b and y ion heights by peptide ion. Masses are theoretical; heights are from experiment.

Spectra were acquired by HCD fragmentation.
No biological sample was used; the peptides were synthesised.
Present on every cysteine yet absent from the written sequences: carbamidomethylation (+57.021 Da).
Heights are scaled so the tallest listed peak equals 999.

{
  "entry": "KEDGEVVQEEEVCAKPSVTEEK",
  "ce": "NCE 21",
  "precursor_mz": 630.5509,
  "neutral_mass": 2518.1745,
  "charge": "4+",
  "MZ": [658.304, 817.883, 881.912, 753.361, 757.373, 588.277, 379.190, 688.840, 621.300, 624.319, 559.236, 443.219, 574.784, 507.741, 885.431, 789.399, 329.656, 572.262, 395.203, 931.446, 636.783, 545.591, 1014.474, 914.425, 494.769, 276.155, 609.953, 502.577, 577.602, 459.251, 373.172, 506.246, 686.317, 654.323, 416.548, 147.113, 258.145, 988.531, 1272.559, 280.122],
  "abundance": [999, 768, 588, 450, 434, 370, 270, 256, 225, 198, 171, 148, 146, 110, 90, 74, 70, 50, 43, 38, 36, 35, 26, 25, 24, 21, 21, 18, 17, 17, 15, 14, 11, 11, 10, 7, 7, 6, 6, 5],
  "label": ["b_6", "y_14++", "y_15++", "y_13++", "b_7", "y_15+++", "b_7++", "y_12++", "y_16+++", "y_11++", "b_5", "b_8++", "y_10++", "b_9++", "b_8", "y_7", "b_6++", "b_10++", "y_7++", "y_16++", "b_11++", "y_14+++", "b_9", "b_16++", "y_9++", "y_2", "b_16+++", "y_13+++", "b_15+++", "y_8++", "b_3", "y_4", "b_12++", "y_17+++", "y_11+++", "y_1", "b_2", "y_9", "b_11", "b_5++"]
}

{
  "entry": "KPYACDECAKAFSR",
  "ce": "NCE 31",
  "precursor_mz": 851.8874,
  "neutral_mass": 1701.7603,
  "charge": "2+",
  "MZ": [787.840, 1314.557, 739.314, 1477.620, 968.462, 1243.519, 226.155, 1574.673, 480.257, 1083.489, 460.255, 657.782, 839.419, 389.218, 735.313, 409.219, 175.119, 608.352, 679.389, 262.151, 620.286, 1223.518, 1095.423, 622.263, 864.356, 1528.656, 420.213, 542.248, 1294.555],
  "abundance": [999, 453, 303, 302, 287, 279, 254, 220, 212, 189, 180, 178, 166, 163, 132, 104, 89, 80, 80, 79, 63, 55, 54, 49, 37, 17, 17, 16, 14],
  "label": ["y_13++", "y_11", "y_12++", "y_12", "y_8", "y_10", "b_2", "y_13", "y_4", "y_9", "b_4", "y_11++", "y_7", "b_3", "b_6", "y_3", "y_1", "y_5", "y_6", "y_2", "b_5", "b_10", "b_9", "y_10++", "b_7", "b_13", "y_7++", "y_9++", "b_11"]
}

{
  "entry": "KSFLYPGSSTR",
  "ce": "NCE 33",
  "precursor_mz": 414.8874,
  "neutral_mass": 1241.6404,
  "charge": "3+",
  "MZ": [507.252, 604.305, 302.656, 476.287, 175.119, 450.231, 363.199, 363.203, 639.350, 216.134, 276.167, 793.424, 225.619],
  "abundance": [999, 831, 612, 398, 389, 303, 170, 170, 150, 62, 51, 9, 6],
  "label": ["y_5", "y_6", "y_6++", "b_4", "y_1", "y_4", "y_3", "b_3", "b_5", "b_2", "y_2", "b_7", "y_4++"]
}

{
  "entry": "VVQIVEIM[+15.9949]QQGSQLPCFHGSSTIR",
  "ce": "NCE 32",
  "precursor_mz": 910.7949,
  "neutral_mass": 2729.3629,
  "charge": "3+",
  "MZ": [1161.547, 327.203, 581.277, 620.336, 440.287, 757.395, 199.144, 1064.494, 1274.631, 175.119, 975.451, 904.464, 1146.049, 1546.743, 773.875, 1096.515, 539.355, 668.398, 1031.994, 901.934, 637.819, 1402.690, 563.315, 745.364, 1171.567, 1674.802, 837.904, 476.283, 1489.722, 532.751, 1266.620, 288.203, 1056.024, 1802.860, 379.201, 1202.591, 389.251, 781.482],
  "abundance": [999, 925, 398, 352, 305, 281, 257, 135, 125, 123, 108, 107, 101, 99, 98, 98, 78, 78, 66, 64, 63, 60, 56, 53, 51, 49, 41, 39, 37, 34, 29, 28, 26, 25, 23, 23, 22, 21],
  "label": ["y_10", "b_3", "y_10++", "y_6", "b_4", "y_7", "b_2", "y_9", "y_11", "y_1", "y_17++", "y_8", "y_20++", "y_14", "y_14++", "y_19++", "b_5", "b_6", "y_18++", "y_16++", "y_11++", "y_12", "y_5", "y_13++", "b_21++", "y_15", "y_15++", "y_4", "y_13", "y_9++", "y_22++", "y_2", "b_18++", "y_16", "y_7++", "y_21++", "y_3", "b_7"]
}

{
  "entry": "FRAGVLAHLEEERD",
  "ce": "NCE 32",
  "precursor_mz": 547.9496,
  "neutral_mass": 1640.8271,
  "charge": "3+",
  "MZ": [715.425, 790.358, 426.746, 677.274, 547.809, 464.212, 134.045, 644.388, 483.288, 419.188, 669.836, 531.304, 676.852, 290.146, 852.484],
  "abundance": [999, 861, 639, 608, 584, 488, 348, 245, 182, 176, 110, 110, 74, 69, 66],
  "label": ["b_7", "y_6", "b_8++", "y_5", "b_10++", "y_7++", "y_1", "b_6", "b_9++", "y_3", "y_12++", "b_5", "b_12++", "y_2", "b_8"]
}